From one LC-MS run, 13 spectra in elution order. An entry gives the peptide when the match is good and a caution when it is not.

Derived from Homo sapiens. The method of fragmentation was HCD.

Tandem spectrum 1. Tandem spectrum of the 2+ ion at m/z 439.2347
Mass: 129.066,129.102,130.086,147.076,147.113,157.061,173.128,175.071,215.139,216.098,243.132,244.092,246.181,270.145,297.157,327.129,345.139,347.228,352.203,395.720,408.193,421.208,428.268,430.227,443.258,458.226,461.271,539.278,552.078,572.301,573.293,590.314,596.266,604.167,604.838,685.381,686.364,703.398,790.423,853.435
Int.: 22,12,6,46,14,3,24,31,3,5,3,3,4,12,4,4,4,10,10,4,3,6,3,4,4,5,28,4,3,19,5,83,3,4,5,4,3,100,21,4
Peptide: SSLENTVK (0.99)
Interpreted peaks: 147.113 y1, 246.181 y2, 347.228 y3, 461.271 y4, 590.314 y5, 703.398 y6, 352.203 y6++, 790.423 y7, 395.720 y7++, 175.071 b2, 129.102 y1-H2O, 130.086 y1-NH3, 443.258 y4-H2O, 572.301 y5-H2O, 573.293 y5-NH3, 685.381 y6-H2O, 157.061 b2-H2O, 270.145 b3-H2O, 147.076 a2, 430.227 precursor-H2O++, 215.139 internal LE-CO, 216.098 internal NT, 243.132 internal LE, 244.092 internal EN, 327.129 internal ENT-H2O, 345.139 internal ENT, 458.226 internal LENT

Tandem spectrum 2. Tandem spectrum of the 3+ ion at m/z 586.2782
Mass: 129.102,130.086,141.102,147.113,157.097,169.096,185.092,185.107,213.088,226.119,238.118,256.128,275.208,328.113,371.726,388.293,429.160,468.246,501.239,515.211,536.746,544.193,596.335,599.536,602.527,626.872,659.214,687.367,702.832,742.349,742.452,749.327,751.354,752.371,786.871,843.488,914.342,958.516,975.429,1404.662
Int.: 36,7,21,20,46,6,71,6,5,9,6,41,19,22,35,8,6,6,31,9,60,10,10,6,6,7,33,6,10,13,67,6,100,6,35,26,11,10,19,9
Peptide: SPAPDDTDDTPQELKK (0.99)
Interpreted peaks: 147.113 y1, 275.208 y2, 388.293 y3, 742.452 y6, 371.726 y6++, 843.488 y7, 958.516 y8, 1404.662 y12, 702.832 y12++, 751.354 y13++, 501.239 y13+++, 786.871 y14++, 185.092 b2, 256.128 b3, 914.342 b9, 129.102 y1-H2O, 130.086 y1-NH3, 742.349 y13-H2O++, 238.118 b3-H2O, 157.097 a2, 141.102 internal PA-CO, 169.096 internal PA, 213.088 internal PD, 226.119 internal PQ, 328.113 internal PDD, 429.160 internal PDDT, 468.246 internal PQEL, 659.214 internal PDDTDD

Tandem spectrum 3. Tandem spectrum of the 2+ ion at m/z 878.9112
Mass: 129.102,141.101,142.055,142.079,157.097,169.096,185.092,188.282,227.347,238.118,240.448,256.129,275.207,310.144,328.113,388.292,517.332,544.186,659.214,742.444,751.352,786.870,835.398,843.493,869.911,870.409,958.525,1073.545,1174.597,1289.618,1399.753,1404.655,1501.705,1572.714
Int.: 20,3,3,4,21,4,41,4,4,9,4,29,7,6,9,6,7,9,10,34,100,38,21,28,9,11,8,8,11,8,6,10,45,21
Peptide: SPAPDDTDDTPQELKK (0.90)
Interpreted peaks: 275.207 y2, 388.292 y3, 517.332 y4, 742.444 y6, 843.493 y7, 958.525 y8, 1073.545 y9, 1174.597 y10, 1289.618 y11, 1404.655 y12, 1501.705 y13, 751.352 y13++, 786.870 y14++, 835.398 y15++, 185.092 b2, 256.129 b3, 129.102 y1-H2O, 238.118 b3-H2O, 157.097 a2, 869.911 precursor-H2O++, 870.409 precursor-NH3++, 141.101 internal PA-CO, 169.096 internal PA, 328.113 internal PDD, 544.186 internal PDDTD, 659.214 internal PDDTDD

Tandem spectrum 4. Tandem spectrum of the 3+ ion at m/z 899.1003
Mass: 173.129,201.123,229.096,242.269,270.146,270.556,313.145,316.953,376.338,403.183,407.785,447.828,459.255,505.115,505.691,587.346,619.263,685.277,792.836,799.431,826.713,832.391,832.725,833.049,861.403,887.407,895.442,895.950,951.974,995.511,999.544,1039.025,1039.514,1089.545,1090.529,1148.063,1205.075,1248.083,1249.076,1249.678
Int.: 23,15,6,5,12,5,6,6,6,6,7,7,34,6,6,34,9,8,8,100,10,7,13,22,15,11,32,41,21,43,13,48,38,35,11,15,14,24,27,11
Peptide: LSSDDTSSLSSNHDHLTVPDKPAGSK (0.90)
Interpreted peaks: 459.255 y5, 587.346 y6, 799.431 y8, 999.544 y10, 1249.678 y12, 895.442 y17++, 951.974 y18++, 995.511 y19++, 1039.025 y20++, 1089.545 y21++, 1248.083 y24++, 832.391 y24+++, 861.403 y25+++, 201.123 b2, 403.183 b4, 619.263 b6, 270.146 b3-H2O, 173.129 a2, 832.725 y24+++ M+1, 895.950 y17++ M+1

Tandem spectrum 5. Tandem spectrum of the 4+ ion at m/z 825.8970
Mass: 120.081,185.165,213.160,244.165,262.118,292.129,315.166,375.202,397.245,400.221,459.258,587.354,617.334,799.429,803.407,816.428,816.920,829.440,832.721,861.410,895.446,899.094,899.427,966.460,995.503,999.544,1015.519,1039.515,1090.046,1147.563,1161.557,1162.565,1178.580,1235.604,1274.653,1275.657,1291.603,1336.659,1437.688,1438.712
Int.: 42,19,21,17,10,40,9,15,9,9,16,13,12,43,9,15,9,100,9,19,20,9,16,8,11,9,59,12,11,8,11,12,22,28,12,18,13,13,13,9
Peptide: SGFLNSLSSDDTSSLSSNHDHLTVPDKPAGSK (0.90)
Interpreted peaks: 459.258 y5, 587.354 y6, 799.429 y8, 400.221 y8++, 999.544 y10, 895.446 y17++, 995.503 y19++, 1291.603 y25++, 861.410 y25+++, 899.094 y26+++, 292.129 b3, 315.166 internal LNS, 375.202 internal FLN, 120.081 F immonium, 899.427 y26+++ M+1

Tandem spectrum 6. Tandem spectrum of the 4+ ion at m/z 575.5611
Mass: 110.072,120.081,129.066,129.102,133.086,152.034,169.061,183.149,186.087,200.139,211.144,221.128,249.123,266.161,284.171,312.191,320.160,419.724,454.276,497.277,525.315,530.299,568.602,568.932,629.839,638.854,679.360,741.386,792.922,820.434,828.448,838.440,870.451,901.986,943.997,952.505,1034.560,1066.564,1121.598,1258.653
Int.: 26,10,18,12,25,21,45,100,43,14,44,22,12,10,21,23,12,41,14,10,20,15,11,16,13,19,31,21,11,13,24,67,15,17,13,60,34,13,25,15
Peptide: GQPITFAVQVHSPVPSEAGIHK (0.99)
Interpreted peaks: 284.171 y2, 454.276 y4, 525.315 y5, 741.386 y7, 838.440 y8, 419.724 y8++, 1034.560 y10, 1121.598 y11, 1258.653 y12, 629.839 y12++, 679.360 y13++, 792.922 y15++, 828.448 y16++, 901.986 y17++, 952.505 y18++, 186.087 b2, 497.277 b5, 129.102 y1-H2O, 266.161 y2-H2O, 820.434 y8-H2O, 943.997 y18-NH3++, 169.061 b2-NH3, 129.066 internal AG, 183.149 internal PI-CO, 211.144 internal PI, 221.128 internal TF-CO, 249.123 internal TF, 312.191 internal PIT, 320.160 internal TFA, 530.299 internal PITFA, 110.072 H immonium, 120.081 F immonium

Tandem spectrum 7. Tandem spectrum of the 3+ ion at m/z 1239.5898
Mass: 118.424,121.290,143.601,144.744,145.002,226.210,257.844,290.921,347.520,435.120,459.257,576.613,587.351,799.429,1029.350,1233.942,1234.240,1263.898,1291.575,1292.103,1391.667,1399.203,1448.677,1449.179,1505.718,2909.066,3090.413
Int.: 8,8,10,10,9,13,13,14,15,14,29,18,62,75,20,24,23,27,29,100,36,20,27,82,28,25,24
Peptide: VTSESGFLNSLSSDDTSSLSSNHDHLTVPDKPAGSK (0.60)
Interpreted peaks: 459.257 y5, 587.351 y6, 799.429 y8, 1391.667 y27++, 1448.677 y28++, 1449.179 y28++ M+1

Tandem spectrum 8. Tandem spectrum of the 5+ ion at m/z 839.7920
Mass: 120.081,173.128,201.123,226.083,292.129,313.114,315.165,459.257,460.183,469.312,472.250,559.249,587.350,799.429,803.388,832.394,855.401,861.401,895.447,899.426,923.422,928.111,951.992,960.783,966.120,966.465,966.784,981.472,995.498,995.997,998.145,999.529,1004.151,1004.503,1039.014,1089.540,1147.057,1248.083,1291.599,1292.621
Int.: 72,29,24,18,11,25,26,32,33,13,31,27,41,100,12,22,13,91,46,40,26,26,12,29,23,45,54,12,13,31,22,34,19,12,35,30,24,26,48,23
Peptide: ENSFVTSESGFLNSLSSDDTSSLSSNHDHLTVPDKPAGSK as its M+1 isotope (0.45); alternatively ENSFVTSESGFLN(deam)SLSSDDTSSLSSNHDHLTVPDKPAGSK (0.40)
Interpreted peaks (first sequence): 459.257 y5, 587.350 y6, 799.429 y8, 999.529 y10, 895.447 y17++, 951.992 y18++, 995.498 y19++, 1039.014 y20++, 1089.540 y21++, 1147.057 y22++, 803.388 y23+++, 1248.083 y24++, 832.394 y24+++, 1291.599 y25++, 861.401 y25+++, 928.111 y27+++, 966.120 y28+++, 226.083 b2-H2O, 313.114 b3-H2O, 460.183 b4-H2O, 559.249 b5-H2O, 173.128 internal VT-CO, 201.123 internal VT, 292.129 internal SGF, 315.165 internal LNS, 120.081 F immonium, 995.997 y19++ M+1

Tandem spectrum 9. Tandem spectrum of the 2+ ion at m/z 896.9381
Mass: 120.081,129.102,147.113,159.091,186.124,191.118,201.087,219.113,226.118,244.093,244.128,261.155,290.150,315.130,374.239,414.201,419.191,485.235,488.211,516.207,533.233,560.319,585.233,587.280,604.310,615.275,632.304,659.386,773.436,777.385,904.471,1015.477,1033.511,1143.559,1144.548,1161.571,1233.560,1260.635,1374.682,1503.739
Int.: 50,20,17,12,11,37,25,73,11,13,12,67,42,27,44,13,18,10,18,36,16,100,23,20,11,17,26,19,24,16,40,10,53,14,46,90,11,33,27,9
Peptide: FAAENVQEMNVWLNK (0.99)
Interpreted peaks: 147.113 y1, 261.155 y2, 374.239 y3, 560.319 y4, 659.386 y5, 773.436 y6, 904.471 y7, 1033.511 y8, 1161.571 y9, 1260.635 y10, 1374.682 y11, 1503.739 y12, 219.113 b2, 290.150 b3, 419.191 b4, 533.233 b5, 632.304 b6, 1233.560 b11, 129.102 y1-H2O, 244.128 y2-NH3, 1143.559 y9-H2O, 1144.548 y9-NH3, 516.207 b5-NH3, 615.275 b6-NH3, 191.118 a2, 604.310 a6, 201.087 internal AE, 244.093 internal EN, 315.130 internal AEN, 414.201 internal AENV, 120.081 F immonium, 159.091 W immonium

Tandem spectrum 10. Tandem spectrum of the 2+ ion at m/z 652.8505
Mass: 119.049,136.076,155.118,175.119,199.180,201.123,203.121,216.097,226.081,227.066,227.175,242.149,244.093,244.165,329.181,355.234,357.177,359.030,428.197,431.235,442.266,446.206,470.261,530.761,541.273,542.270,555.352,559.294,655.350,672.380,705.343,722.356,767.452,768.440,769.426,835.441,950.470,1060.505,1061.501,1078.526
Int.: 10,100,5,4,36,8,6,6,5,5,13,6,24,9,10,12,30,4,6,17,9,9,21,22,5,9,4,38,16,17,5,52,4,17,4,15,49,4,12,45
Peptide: LIQDIYQQQR (0.99)
Interpreted peaks: 175.119 y1, 431.235 y3, 559.294 y4, 722.356 y5, 835.441 y6, 950.470 y7, 1078.526 y8, 227.175 b2, 355.234 b3, 470.261 b4, 542.270 y4-NH3, 1061.501 y8-NH3, 530.761 y8-H2O++, 199.180 a2, 442.266 a4, 216.097 internal QD-CO, 242.149 internal IQ, 244.093 internal QD, 357.177 internal IQD, 136.076 Y immonium

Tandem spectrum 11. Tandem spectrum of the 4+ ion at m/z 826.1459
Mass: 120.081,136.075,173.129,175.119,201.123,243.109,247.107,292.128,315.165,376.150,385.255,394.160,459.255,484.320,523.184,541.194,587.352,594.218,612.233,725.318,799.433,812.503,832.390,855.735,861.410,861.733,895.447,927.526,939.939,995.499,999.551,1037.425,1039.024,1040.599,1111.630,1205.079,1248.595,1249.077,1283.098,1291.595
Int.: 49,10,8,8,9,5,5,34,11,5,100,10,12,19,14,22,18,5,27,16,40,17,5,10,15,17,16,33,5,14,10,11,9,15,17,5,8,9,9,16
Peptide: SGFLNSLSSDDTSSLSSNHDHLTVPDKPAGSK as its M+1 isotope (0.85)
Interpreted peaks: 459.255 y5, 587.352 y6, 799.433 y8, 999.551 y10, 895.447 y17++, 995.499 y19++, 1039.024 y20++, 832.390 y24+++, 1291.595 y25++, 861.410 y25+++, 292.128 b3, 1283.098 y25-NH3++, 315.165 internal LNS, 120.081 F immonium

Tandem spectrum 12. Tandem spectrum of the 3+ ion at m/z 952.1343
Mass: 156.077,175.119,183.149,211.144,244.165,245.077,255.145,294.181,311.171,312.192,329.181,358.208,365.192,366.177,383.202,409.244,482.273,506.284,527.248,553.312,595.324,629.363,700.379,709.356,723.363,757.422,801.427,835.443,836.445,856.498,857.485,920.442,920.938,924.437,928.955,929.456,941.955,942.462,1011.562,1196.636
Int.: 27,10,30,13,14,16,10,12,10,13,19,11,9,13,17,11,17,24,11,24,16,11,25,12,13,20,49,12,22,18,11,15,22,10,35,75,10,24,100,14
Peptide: QSLPDTVNSLSAAEDEGQPITFAVQVH as its M+1 isotope (0.90)
Interpreted peaks: 156.077 y1, 255.145 y2, 383.202 y3, 482.273 y4, 553.312 y5, 700.379 y6, 801.427 y7, 1011.562 y9, 506.284 y9++, 1196.636 y11, 329.181 b3, 942.462 b9, 365.192 y3-H2O, 366.177 y3-NH3, 311.171 b3-H2O, 723.363 b7-H2O, 924.437 b9-H2O, 183.149 internal LP-CO, 211.144 internal LP, 245.077 internal ED, 294.181 internal PIT-H2O, 312.192 internal PIT, 527.248 internal PDTVN, 629.363 internal PITFAV

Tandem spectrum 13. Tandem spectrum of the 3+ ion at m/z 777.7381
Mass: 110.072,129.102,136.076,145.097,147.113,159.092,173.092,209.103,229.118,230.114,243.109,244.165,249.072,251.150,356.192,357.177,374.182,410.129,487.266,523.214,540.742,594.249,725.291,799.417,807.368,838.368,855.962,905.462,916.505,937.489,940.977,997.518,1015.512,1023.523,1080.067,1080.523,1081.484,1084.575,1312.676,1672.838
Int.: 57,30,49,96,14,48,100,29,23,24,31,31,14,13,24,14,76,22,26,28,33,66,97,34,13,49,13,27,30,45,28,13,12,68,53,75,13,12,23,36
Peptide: TAIGDYLGEREELNLAVLHAF (0.90)
Interpreted peaks: 374.182 y3, 487.266 y4, 799.417 y14++, 855.962 y15++, 937.489 y16++, 1023.523 y18++, 1080.067 y19++, 173.092 b2, 145.097 a2, 209.103 internal HA, 251.150 internal LH, 357.177 internal ELN, 110.072 H immonium, 136.076 Y immonium